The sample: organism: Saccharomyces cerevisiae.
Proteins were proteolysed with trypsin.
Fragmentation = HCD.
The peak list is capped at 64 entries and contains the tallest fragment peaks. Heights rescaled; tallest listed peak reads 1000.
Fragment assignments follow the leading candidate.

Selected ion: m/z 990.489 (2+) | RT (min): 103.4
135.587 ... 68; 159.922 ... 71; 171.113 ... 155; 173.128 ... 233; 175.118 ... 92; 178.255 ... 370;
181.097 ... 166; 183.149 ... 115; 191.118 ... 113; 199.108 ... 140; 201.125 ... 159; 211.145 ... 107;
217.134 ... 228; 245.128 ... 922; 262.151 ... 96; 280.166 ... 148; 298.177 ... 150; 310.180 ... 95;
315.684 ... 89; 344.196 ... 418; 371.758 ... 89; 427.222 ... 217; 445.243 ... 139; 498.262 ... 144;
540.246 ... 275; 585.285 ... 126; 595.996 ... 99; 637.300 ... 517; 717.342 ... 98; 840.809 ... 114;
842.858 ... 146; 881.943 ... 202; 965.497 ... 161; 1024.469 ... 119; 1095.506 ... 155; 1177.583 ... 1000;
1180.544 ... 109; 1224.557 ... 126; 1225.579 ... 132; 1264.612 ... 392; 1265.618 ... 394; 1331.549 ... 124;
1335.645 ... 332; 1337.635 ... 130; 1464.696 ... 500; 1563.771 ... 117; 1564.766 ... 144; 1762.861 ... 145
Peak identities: [(1177.583, "y10"), (245.128, "y2-17"), (1464.696, "y13"), (1265.618, "y11 13C"), (1264.612, "y11"), (1335.645, "y12"), (965.497, "y8"), (298.177, "internal PTV"), (280.166, "internal PTV-18"), (498.262, "b5-18"), (1564.766, "y14 13C"), (445.243, "y4-17"), (585.285, "internal PTVEAS"), (1563.771, "y14"), (191.118, "a2"), (262.151, "y2"), (175.118, "y1")]
Match: AFPTVEASPDEFINSISR, 90%
Elemental formula: C88H134N22O30
Cleavages seen: 8 of 17
Measured neutral mass: 1978.963 Da
Cleavage: one end was not made by the enzyme
Order not fixed by the main ion series: A1-T4, P9-D10, E11-I16